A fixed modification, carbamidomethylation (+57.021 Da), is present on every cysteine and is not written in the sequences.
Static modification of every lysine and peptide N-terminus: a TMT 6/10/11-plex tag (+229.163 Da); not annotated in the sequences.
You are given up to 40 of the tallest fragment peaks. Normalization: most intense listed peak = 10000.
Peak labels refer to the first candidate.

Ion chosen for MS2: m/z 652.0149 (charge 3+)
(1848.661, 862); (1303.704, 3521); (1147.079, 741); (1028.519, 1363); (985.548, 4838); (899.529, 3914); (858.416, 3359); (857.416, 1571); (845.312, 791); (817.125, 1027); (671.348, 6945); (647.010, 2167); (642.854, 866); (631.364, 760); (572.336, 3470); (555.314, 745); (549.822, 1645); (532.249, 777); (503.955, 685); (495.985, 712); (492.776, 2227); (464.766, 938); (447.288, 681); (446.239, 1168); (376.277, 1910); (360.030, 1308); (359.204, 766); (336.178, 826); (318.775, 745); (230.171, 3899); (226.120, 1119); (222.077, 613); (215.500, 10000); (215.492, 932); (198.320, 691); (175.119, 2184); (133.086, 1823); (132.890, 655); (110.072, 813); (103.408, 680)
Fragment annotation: 175.119 (y1), 359.204 (y3), 446.239 (y4), 671.348 (y6), 336.178 (y6^2), 857.416 (y8), 572.336 (b3), 492.776 (b7^2), 555.314 (b3-NH3), 230.171 (cleaved tag)
Best match: RADLNQGIGEPQSPSR
Confidence in the match: 0.90
Other possibilities: -
Modified residues: only the fixed ones; Matched intensity: 32%; Source protein: EF-hand domain-containing protein D2 (EFHD2, Q96C19); Location: 62-77; Taxon: Homo sapiens

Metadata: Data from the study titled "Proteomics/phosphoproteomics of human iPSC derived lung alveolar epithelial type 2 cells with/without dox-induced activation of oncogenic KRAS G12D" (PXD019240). The sample under study is from Homo sapiens. Recorded for this sample: strain: iPSC line with NKX2-1 GFP and SFTPC tdTomato reporters; material: iPSC-derived alveolar epithelial type 2 cells; genotype: doxycycline-inducible KRAS G12D in AAVS1; extract: whole proteome; tmt mix: doxycycline vs vehicle. The peptides come from proteins digested with trypsin. Recorded on Q Exactive HF-X. Multiply charged fragments may be listed at their singly charged m/z, since the data were charge-deconvoluted.